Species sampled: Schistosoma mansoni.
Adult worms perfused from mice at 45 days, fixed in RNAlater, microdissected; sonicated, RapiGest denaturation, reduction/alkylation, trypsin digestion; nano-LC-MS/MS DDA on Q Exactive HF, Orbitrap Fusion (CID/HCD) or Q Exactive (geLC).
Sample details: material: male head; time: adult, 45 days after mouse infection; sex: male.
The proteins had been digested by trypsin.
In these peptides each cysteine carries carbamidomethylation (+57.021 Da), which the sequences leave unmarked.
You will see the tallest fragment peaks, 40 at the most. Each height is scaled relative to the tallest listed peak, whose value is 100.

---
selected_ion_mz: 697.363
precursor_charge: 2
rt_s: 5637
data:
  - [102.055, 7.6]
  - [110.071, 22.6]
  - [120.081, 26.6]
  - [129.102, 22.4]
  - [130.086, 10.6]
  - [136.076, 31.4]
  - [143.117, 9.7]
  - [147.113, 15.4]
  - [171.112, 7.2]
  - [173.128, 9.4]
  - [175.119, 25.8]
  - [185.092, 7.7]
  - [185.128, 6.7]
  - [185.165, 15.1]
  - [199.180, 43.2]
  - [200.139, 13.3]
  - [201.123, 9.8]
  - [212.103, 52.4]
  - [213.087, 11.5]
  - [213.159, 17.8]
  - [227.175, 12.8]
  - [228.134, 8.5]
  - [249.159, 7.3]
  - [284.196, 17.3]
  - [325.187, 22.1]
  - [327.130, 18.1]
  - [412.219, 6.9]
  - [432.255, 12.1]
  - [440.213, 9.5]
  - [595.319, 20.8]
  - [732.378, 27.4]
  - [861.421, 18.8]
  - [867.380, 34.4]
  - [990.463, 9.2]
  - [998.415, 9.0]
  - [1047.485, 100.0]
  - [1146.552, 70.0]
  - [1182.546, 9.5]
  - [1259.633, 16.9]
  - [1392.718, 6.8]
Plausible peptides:
1. TVLM(ox)LADQM(ox)LAR: 60%
2. another sequence or form: 40%
Explained peaks: 175.119: y1 | 201.123: b2 | 173.128: a2